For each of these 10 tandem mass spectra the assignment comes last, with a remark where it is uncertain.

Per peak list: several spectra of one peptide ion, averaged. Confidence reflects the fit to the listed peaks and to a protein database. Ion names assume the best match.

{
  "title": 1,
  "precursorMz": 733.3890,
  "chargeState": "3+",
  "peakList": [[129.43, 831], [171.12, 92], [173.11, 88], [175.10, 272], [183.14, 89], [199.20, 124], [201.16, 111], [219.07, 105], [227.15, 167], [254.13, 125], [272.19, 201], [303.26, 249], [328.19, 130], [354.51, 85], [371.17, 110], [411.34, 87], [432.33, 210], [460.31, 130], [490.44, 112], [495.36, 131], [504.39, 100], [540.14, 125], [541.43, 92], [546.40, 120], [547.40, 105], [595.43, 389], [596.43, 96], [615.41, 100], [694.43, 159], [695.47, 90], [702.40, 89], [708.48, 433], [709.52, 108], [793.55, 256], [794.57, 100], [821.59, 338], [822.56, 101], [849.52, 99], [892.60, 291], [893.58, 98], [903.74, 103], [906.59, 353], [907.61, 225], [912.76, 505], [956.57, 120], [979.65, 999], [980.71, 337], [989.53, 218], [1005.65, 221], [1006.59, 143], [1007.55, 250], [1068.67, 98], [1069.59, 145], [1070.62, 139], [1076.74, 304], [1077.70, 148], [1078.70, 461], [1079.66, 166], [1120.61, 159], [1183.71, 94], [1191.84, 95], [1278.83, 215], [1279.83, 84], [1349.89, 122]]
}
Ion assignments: y1 +R at 175.10 | y2 +K at 303.26 | y3 +E at 432.33 | y4 +Y at 595.43 | y5 +L at 708.48 | y6 +L at 821.59 | y6++ at 411.34 | y7 +A at 892.60 | y8 +S at 979.65 | y8++ at 490.44 | y9 +V at 1078.70 | y9++ at 540.14 | y10 +L at 1191.84 | y11 +S at 1278.83 | y12 +A at 1349.89 | y16++ at 912.76 | b6 at 702.40 | b7 +F at 849.52 | b9 +AS at 1007.55 | b9++ at 504.39 | b10 +L at 1120.61 | y16-H2O++ at 903.74 | b9-H2O at 989.53 | b9-H2O++ at 495.36 | b15-H2O++ at 793.55 | a2 at 219.07 | y5 isotope at 709.52 | y6 isotope at 822.56 | y7 isotope at 893.58 | y8 isotope at 980.71 | y9 isotope at 1079.66 | y11 isotope at 1279.83
Candidate: DMKPETFASLVSALLYEKR (99%)
Molecular formula: C99H160N24O30S | Backbone bonds with an ion: 14 of 18

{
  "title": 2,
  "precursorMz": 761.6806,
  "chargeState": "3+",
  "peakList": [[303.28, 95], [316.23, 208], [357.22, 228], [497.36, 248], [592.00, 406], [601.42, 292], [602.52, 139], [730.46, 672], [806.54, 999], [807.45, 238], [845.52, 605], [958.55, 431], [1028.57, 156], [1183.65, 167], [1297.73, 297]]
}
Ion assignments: y2 +QR at 303.28 | y5 +LNA at 601.42 | y6 +E at 730.46 | y7 +D at 845.52 | y8 +L at 958.55 | y10++ +HS at 592.00 | y11 +N(+0.98) at 1297.73 | y14++ +ADQ at 806.54 | b3 +EVQ at 357.22 | y5 isotope at 602.52
Candidate: EVQWEADQN(+0.98)HSLDELNAQR (75%); or EVQWEADQ(+0.98)NHSLDELNAQR (25%)
Too few site-determining ions to place the modification firmly.

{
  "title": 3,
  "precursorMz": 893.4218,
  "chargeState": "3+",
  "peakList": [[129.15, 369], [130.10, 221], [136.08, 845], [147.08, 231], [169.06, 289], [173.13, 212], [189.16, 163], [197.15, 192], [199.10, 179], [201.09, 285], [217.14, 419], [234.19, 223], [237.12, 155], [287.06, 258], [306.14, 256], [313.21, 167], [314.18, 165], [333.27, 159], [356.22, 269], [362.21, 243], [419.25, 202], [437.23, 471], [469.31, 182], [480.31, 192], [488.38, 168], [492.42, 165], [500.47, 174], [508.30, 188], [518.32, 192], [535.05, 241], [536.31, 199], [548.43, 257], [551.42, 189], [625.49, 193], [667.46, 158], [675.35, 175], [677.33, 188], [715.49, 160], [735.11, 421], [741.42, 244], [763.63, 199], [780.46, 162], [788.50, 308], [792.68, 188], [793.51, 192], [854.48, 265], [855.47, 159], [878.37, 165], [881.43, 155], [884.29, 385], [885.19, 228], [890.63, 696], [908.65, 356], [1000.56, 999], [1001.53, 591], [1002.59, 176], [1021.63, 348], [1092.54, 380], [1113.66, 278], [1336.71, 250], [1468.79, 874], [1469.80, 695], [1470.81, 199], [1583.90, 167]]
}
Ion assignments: y1 +K at 147.08 | y4 +DII at 488.38 | y5 +H at 625.49 | y5++ at 313.21 | y6 +Y at 788.50 | y8 +PD at 1000.56 | y9 +L at 1113.66 | y12 +PEE at 1468.79 | y12++ at 735.11 | y13 +D at 1583.90 | y13++ at 792.68 | y15++ +PV at 890.63 | b2 +DT at 217.14 | b4 +YG at 437.23 | b5 +V at 536.31 | y1-H2O at 129.15 | y3-NH3 at 356.22 | b2-H2O at 199.10 | b3-H2O at 362.21 | b4-H2O at 419.25 | b5-H2O at 518.32 | b8-H2O at 881.43 | a2 at 189.16 | a5 at 508.30 | b10++ or y9-H2O++ at 548.43 | Imm-Y at 136.08 | y8 isotope at 1001.53 | y12 isotope at 1469.80
Candidate: DTYGVFSEPVDPEELPDYHDIIK (99%)
Molecular formula: C122H176N26O42 | Backbone bonds with an ion: 12 of 22

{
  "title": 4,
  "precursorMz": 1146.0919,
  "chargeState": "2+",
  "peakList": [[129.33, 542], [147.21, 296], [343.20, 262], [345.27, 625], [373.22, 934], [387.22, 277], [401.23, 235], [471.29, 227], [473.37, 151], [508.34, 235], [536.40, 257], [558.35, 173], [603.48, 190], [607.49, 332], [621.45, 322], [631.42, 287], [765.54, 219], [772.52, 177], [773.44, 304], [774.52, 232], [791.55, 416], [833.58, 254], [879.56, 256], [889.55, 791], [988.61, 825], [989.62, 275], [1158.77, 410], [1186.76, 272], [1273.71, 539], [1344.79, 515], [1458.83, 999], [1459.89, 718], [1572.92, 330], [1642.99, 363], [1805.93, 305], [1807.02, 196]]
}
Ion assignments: y1 +K at 147.21 | y8 at 889.55 | y9 +V at 988.61 | y11 +AV at 1158.77 | y12 +D at 1273.71 | y13 +A at 1344.79 | y14 +N at 1458.83 | y16 +AI at 1642.99 | y17 +Y at 1805.93 | b4 at 373.22 | b8 at 833.58 | y7-H2O at 772.52 | y7-NH3 at 773.44 | b6-H2O at 631.42 | b12-H2O at 1186.76 | a6 at 621.45 | a4 or y3-H2O at 345.27 | y9 isotope at 989.62 | y14 isotope at 1459.89 | y17 isotope at 1807.02
Candidate: ASDVIYAINADAVVVQDAISEK (90%)
Molecular formula: C100H163N25O36 | Backbone bonds with an ion: 10 of 21

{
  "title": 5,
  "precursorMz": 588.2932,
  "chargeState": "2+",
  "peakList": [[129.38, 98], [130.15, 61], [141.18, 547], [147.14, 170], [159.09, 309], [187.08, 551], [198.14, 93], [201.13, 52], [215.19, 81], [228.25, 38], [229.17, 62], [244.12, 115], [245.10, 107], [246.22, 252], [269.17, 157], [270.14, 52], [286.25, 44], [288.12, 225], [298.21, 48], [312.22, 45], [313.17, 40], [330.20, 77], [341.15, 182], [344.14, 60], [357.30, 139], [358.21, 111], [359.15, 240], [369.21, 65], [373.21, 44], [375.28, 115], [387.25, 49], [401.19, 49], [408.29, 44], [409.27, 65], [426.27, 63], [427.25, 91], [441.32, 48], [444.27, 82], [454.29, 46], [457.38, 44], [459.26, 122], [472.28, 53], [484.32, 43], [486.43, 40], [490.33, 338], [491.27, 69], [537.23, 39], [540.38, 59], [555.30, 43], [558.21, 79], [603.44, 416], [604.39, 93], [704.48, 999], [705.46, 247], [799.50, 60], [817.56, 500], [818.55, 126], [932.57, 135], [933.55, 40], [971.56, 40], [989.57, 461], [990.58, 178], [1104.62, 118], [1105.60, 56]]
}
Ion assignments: y1 +K at 147.14 | y2 +V at 246.22 | y3 +E at 375.28 | y4 +D at 490.33 | y5 +I at 603.44 | y6 +T at 704.48 | y7 +L at 817.56 | y7++ at 409.27 | y8 +D at 932.57 | y9 +G at 989.57 | y10 +D at 1104.62 | b2 +AD at 187.08 | b3 +G at 244.12 | b4 +D at 359.15 | y2-H2O at 228.25 | y2-NH3 at 229.17 | y3-H2O at 357.30 | y7-H2O at 799.50 | y9-H2O at 971.56 | b4-H2O at 341.15 | b5-H2O at 454.29 | b6-H2O at 555.30 | a2 at 159.09 | a5 at 444.27 | y4 isotope at 491.27 | y5 isotope at 604.39 | y6 isotope at 705.46 | y7 isotope at 818.55 | y8 isotope at 933.55 | y9 isotope at 990.58 | y10 isotope at 1105.60
Candidate: ADGDLTIDEVK (99%)
Molecular formula: C49H82N12O21 | Backbone bonds with an ion: 10 of 10

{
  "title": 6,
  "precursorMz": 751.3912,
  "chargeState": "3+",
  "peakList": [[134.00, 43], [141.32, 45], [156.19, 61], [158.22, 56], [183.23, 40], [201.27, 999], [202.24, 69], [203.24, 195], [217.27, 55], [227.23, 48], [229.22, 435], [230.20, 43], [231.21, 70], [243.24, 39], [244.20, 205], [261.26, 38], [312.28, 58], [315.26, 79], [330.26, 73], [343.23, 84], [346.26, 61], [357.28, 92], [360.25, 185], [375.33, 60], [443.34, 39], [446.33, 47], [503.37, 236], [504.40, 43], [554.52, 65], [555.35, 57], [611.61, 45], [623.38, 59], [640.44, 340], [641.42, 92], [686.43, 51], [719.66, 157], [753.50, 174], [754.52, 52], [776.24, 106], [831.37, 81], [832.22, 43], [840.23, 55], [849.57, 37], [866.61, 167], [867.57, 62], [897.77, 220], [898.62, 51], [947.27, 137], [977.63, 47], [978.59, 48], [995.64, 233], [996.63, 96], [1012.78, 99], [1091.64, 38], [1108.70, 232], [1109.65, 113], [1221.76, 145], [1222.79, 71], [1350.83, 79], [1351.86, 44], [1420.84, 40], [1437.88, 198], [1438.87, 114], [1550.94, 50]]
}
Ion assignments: y2 +NK at 261.26 | y3 +N at 375.33 | y4 +A at 446.33 | y5 +G at 503.37 | y6 +H at 640.44 | y7 +I at 753.50 | y8 +L at 866.61 | y9 +E at 995.64 | y10 +L at 1108.70 | y11 +L at 1221.76 | y11++ at 611.61 | y12 +E at 1350.83 | y13 +S at 1437.88 | y13++ at 719.66 | y14 +L at 1550.94 | y14++ at 776.24 | y15++ +Q at 840.23 | y16++ +D at 897.77 | y17++ +V at 947.27 | y18++ +M at 1012.78 | b2 +DI at 229.22 | b3 +M at 360.25 | y2-H2O at 243.24 | y2-NH3 at 244.20 | y3-H2O at 357.28 | y6-NH3 at 623.38 | y8-NH3 at 849.57 | y9-H2O at 977.63 | y9-NH3 at 978.59 | y10-NH3 at 1091.64 | y13-NH3 at 1420.84 | a2 at 201.27 | y15-H2O++ or y15-NH3++ at 831.37 | y5 isotope at 504.40 | y6 isotope at 641.42 | y7 isotope at 754.52 | y8 isotope at 867.57 | y10 isotope at 1109.65 | y11 isotope at 1222.79 | y12 isotope at 1351.86 | y13 isotope at 1438.87
Candidate: DIMVDQLSELLELIHGANNK (99%)
Molecular formula: C97H162N26O33S | Backbone bonds with an ion: 17 of 19

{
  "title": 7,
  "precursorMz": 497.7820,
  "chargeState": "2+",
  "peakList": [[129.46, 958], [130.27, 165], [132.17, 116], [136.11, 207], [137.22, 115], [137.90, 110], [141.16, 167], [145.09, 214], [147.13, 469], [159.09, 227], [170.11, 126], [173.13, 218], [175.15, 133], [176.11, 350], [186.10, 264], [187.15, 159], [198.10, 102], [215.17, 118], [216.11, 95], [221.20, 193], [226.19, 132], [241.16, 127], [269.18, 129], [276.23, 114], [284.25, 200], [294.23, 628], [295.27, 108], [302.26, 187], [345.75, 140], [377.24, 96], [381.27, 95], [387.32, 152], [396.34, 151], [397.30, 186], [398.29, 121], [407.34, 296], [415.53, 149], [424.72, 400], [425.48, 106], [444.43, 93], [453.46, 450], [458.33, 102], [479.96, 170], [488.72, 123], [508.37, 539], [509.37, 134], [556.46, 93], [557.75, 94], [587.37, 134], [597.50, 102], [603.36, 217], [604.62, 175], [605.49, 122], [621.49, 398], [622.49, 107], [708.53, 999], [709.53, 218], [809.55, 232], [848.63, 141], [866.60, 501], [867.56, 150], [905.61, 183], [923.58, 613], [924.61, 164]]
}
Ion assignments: y1 +K at 147.13 | y2 +F at 294.23 | y3 +L at 407.34 | y4 +T at 508.37 | y5 +L at 621.49 | y6 +S at 708.53 | y7 +T at 809.55 | y8 +G at 866.60 | y9 +G at 923.58 | b3 +AGG at 186.10 | y2-H2O at 276.23 | y9-H2O at 905.61 | b4-H2O at 269.18 | b9 or y8-H2O at 848.63 | y4 isotope at 509.37 | y5 isotope at 622.49 | y6 isotope at 709.53 | y8 isotope at 867.56 | y9 isotope at 924.61
Candidate: AGGTSLTLFK (99%)
Molecular formula: C45H75N11O14 | Backbone bonds with an ion: 9 of 9

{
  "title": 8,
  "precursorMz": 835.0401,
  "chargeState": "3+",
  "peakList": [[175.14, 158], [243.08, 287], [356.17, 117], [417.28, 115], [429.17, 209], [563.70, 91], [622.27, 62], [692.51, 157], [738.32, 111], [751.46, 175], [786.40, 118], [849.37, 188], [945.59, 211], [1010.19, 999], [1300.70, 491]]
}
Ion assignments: y1 +R at 175.14 | y3 +EL at 417.28 | y8 at 945.59 | y11 +PEE at 1300.70 | y12-H3PO4++ at 692.51 | y19-H3PO4++ or y18++ at 1010.19
Candidate: AEDAPPAAPAMT(+79.97)PEEVQAETELR (90%)
Molecular formula: C102H164N27O42PS | Backbone bonds with an ion: 4 of 22

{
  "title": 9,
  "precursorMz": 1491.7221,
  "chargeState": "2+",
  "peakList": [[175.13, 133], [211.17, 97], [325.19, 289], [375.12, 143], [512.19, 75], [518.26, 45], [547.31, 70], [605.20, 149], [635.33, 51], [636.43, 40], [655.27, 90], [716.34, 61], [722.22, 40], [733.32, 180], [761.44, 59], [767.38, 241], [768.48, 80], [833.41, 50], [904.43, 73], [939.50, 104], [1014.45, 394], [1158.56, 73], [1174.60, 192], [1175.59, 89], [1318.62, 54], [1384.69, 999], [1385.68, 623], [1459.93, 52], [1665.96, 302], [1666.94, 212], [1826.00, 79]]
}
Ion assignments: y1 +R at 175.13 | y3 +AE at 375.12 | y5 +TE at 605.20 | y6 +Q at 733.32 | y9 +PLA at 1014.45 | y10 +C(+57.02) at 1174.60 | y12 +PL at 1384.69 | y15 +PAL at 1665.96 | y15++ at 833.41 | y16 +C(+57.02) at 1826.00 | b7 at 767.38 | b9 +TA at 939.50 | y6-NH3 at 716.34 | y16-H2O++ at 904.43 | a5 at 512.19 | b7 isotope at 768.48 | y10 isotope at 1175.59 | y12 isotope at 1385.68 | y15 isotope at 1666.94
Candidate: DVDPLNLTAM(+15.99)AC(+57.02)PALPLC(+57.02)PLAQTEAER (90%)
Molecular formula: C126H208N34O43S3 | Backbone bonds with an ion: 11 of 26 | Source protein: Sulfite reductase [ferredoxin], chloroplastic (SIR, O23813)

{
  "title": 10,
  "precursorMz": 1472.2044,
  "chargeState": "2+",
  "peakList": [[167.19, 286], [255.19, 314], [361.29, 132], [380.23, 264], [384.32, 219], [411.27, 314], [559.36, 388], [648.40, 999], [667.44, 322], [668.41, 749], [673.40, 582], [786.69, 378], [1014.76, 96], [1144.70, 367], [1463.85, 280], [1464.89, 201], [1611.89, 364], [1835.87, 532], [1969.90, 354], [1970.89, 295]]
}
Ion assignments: y5 at 559.36 | y6 +N at 673.40 | y7 +L at 786.69 | y10 +MNL at 1144.70 | y13 +STM at 1463.85 | y17 at 1969.90 | b5 at 384.32 | b9-H2O at 648.40 | y13 isotope at 1464.89 | y17 isotope at 1970.89
Candidate: AGPSAPGGAPPNPFDFSTMMNLLNDPSIK (90%)
Molecular formula: C130H199N33O41S2 | Backbone bonds with an ion: 7 of 28

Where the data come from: Sample: Zea mays. Ion dissociation was performed by HCD. Fragment tolerance: 0.5 m/z.